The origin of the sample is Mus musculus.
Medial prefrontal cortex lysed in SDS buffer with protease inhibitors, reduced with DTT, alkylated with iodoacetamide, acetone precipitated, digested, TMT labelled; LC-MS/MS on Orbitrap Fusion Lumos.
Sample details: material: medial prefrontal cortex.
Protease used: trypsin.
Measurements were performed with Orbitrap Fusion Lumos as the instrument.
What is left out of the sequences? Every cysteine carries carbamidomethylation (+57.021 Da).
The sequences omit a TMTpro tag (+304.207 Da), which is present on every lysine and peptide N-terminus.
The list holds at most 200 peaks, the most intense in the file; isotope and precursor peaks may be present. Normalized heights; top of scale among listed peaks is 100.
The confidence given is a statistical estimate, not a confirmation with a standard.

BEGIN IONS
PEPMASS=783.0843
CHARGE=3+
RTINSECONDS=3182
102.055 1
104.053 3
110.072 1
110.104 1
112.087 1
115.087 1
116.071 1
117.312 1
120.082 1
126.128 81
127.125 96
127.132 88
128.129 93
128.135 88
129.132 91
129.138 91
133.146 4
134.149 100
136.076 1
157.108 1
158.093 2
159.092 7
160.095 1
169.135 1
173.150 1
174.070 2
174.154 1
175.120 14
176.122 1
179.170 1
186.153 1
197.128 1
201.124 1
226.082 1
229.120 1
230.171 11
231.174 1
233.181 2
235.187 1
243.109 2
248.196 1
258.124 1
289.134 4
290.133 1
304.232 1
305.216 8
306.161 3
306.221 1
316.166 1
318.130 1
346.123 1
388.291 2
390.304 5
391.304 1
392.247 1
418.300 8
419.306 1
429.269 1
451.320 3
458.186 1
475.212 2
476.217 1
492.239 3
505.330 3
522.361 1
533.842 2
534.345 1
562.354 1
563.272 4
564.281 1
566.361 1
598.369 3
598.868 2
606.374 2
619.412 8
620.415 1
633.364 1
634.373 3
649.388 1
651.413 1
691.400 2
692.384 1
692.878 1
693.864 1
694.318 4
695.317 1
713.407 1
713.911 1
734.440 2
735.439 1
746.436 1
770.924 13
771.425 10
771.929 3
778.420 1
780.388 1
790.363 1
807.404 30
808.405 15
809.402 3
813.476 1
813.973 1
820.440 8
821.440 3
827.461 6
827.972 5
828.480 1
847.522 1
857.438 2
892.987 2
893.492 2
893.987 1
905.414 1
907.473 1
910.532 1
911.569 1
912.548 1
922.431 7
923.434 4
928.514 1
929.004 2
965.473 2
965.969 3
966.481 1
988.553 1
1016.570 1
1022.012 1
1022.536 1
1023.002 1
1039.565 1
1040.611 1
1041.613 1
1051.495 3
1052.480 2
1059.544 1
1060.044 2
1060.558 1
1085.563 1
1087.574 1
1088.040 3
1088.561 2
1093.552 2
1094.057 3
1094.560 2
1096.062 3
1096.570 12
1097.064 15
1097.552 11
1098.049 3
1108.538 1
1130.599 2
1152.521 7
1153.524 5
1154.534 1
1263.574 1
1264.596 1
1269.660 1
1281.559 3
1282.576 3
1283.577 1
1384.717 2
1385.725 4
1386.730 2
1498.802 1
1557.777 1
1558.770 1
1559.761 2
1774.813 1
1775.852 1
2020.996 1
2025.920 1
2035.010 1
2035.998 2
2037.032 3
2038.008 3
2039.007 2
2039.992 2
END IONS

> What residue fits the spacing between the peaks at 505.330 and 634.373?
Gap 129.043: glutamate (E), residue mass 129.043.

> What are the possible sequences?
LSEKETEDLMAWMR 0.99

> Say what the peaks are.
immonium E 102.055
immonium M 104.053
immonium R-NH3 112.087
tag reporter 126.128
tag reporter 127.125
tag reporter 127.132
tag reporter 128.129
tag reporter 128.135
tag reporter 129.132
tag reporter 129.138
tag reporter 133.146
tag reporter 134.149
y1-H2O 157.108
y1-NH3 158.093
immonium W 159.092
immonium W iso1 160.095
y1 175.120
y1 iso1 176.122
int DL-CO 201.124
int DL 229.120
int AW 258.124
y2-NH3 289.134
int WM-CO 290.133
whole tag 305.216
y2 306.161
whole tag iso1 306.221
int WM 318.130
int TED 346.123
a1 390.304
a1 iso1 391.304
b1 418.300
b1 iso1 419.306
y3-NH3 475.212
y3 492.239
b2 505.330
b4^2 533.842
b4^2 iso1 534.345
int EK 562.354
y4 563.272
y4 iso1 564.281
b5^2 598.369
b5^2 iso1 598.868
a3 606.374
b3 634.373
int SEK 649.388
int EKE 691.400
y5 694.318
y5 iso1 695.317
b7^2 713.407
b7^2 iso1 713.911
b8^2 770.924
b8^2 iso1 771.425
b8^2 iso2 771.929
y6 807.404
y6 iso1 808.405
y6 iso2 809.402
b9^2 827.461
y11^2 857.438
b10^2 892.987
b10^2 iso1 893.492
b10^2 iso2 893.987
y7 922.431
y7 iso1 923.434
y13^2 965.473
y13^2 iso1 965.969
y9 1152.521
y9 iso1 1153.524
y9 iso2 1154.534
y10 1281.559

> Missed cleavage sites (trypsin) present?
1 altogether: after K4.